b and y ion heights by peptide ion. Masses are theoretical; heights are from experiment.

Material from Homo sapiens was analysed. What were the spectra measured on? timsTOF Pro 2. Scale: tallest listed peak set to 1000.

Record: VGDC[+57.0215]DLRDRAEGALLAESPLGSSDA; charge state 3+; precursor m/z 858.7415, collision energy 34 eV
"436.167","225" [y5]
"579.770","92" [b10(2+)]
"646.304","183" [y7]
"733.336","155" [y8]
"816.367","197" [b7]
"821.404","197" [b15(2+)]
"856.923","77" [b16(2+)]
"921.444","1000" [b17(2+)]
"933.416","169" [y10]
"964.960","197" [b18(2+)]
"1070.029","338" [b20(2+)]
"1072.035","77" [y21(2+)]
"1098.539","197" [b21(2+)]

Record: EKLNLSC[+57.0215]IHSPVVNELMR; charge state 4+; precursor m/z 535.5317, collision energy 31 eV
"306.159","370" [y2]
"371.229","93" [b3]
"419.243","278" [y3]
"485.272","426" [b4]
"522.779","231" [y9(2+)]
"548.284","1000" [b9(2+)]
"548.286","741" [y4]
"591.800","472" [b10(2+)]
"640.327","213" [b11(2+)]
"662.329","370" [y5]
"845.419","231" [b7]
"957.519","93" [y8]
"958.503","241" [b8]

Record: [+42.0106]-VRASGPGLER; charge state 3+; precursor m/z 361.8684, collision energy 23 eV
"298.187","1000" [b2]
"304.162","580" [y2]
"369.224","362" [b3]
"417.246","797" [y3]
"456.257","435" [b4]
"513.278","623" [b5]
"628.341","319" [y6]

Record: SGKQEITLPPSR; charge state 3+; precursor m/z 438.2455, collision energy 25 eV
"273.156","204" [b3]
"359.204","649" [y3]
"456.257","1000" [y4]
"530.257","285" [b5]
"569.341","314" [y5]
"643.341","73" [b6]
"670.388","518" [y6]
"744.389","365" [b7]

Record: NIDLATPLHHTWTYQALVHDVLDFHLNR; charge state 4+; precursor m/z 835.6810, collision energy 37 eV
"228.134","548" [b2]
"343.161","781" [b3]
"401.204","164" [y6(2+)]
"402.246","616" [y3]
"456.245","329" [b4]
"527.282","1000" [b5]
"539.305","616" [y4]
"564.793","534" [y9(2+)]
"633.323","699" [y10(2+)]
"682.857","658" [y11(2+)]
"686.373","356" [y5]
"725.383","288" [b7]
"774.918","479" [y13(2+)]
"832.415","466" [b14(2+)]
"914.484","137" [y7]
"1114.566","343" [y18(2+)]
"1128.580","329" [y9]
"1183.095","699" [y19(2+)]
"1265.639","630" [y10]
"1327.672","343" [b23(2+)]
"1356.693","288" [y22(2+)]

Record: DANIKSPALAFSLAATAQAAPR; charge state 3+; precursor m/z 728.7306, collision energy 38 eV
"272.172","106" [y2]
"301.114","372" [b3]
"343.209","266" [y3]
"399.211","138" [b8(2+)]
"414.246","617" [y4]
"455.753","596" [b9(2+)]
"491.272","606" [b10(2+)]
"542.293","755" [b5]
"542.305","660" [y5]
"564.806","458" [b11(2+)]
"608.322","1000" [b12(2+)]
"613.342","649" [y6]
"629.325","106" [b6]
"714.389","532" [y7]
"785.426","585" [y8]
"786.425","479" [b16(2+)]
"797.415","372" [b8]
"856.464","426" [y9]
"910.499","468" [b9]
"969.548","117" [y10]
"981.536","627" [b10]
"999.560","266" [y20(2+)]
"1056.580","500" [y11]
"1128.605","106" [b11]
"1571.843","255" [b16]

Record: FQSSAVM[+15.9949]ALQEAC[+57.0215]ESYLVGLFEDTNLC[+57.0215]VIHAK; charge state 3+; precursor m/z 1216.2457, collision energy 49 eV
"276.134","479" [b2]
"521.235","500" [b5]
"620.304","1000" [b6]
"767.339","625" [b7]
"838.376","750" [b8]
"951.460","792" [b9]
"1079.519","271" [b10]
"1439.629","250" [b13]

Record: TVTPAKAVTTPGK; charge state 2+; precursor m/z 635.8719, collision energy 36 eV
"301.187","1000" [y3]
"302.171","417" [b3]
"402.235","560" [y4]
"503.282","262" [y5]
"602.351","250" [y6]
"669.393","333" [b7]
"673.388","155" [y7]
"801.483","155" [y8]
"872.520","464" [y9]
"969.573","857" [y10]
"970.557","500" [b10]
"1070.620","560" [y11]

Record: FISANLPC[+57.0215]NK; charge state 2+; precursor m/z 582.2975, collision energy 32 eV
"261.160","264" [b2]
"348.192","552" [b3]
"518.239","1000" [y4]
"533.272","241" [b5]
"631.323","644" [y5]
"745.366","552" [y6]
"816.403","115" [y7]
"903.435","460" [y8]
"903.439","805" [b8]
"1016.519","126" [y9]

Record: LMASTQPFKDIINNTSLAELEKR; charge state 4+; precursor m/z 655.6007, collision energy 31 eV
"429.756","1000" [y7(2+)]
"545.341","396" [y4]
"560.279","483" [b10(2+)]
"674.383","655" [y5]
"745.420","638" [y6]
"994.544","431" [y17(2+)]
"1160.627","552" [y10]
"1274.670","604" [y11]